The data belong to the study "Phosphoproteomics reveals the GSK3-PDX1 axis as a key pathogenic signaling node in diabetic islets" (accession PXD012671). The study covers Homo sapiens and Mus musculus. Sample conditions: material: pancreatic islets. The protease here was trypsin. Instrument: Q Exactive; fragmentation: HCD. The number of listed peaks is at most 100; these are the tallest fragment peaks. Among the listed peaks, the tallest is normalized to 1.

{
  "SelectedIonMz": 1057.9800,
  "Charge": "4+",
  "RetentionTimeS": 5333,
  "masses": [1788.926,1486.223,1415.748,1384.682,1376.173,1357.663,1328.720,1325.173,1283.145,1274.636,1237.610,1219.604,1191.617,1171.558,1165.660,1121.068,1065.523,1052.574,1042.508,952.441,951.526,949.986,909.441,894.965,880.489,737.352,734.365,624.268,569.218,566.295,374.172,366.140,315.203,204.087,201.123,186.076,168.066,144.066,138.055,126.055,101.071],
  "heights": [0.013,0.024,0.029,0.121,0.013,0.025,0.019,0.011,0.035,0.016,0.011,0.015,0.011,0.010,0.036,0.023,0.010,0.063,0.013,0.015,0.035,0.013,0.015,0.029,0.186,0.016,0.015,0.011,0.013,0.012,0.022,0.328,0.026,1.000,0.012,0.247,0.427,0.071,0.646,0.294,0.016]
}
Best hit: none found
Measured neutral mass: 4227.891 Da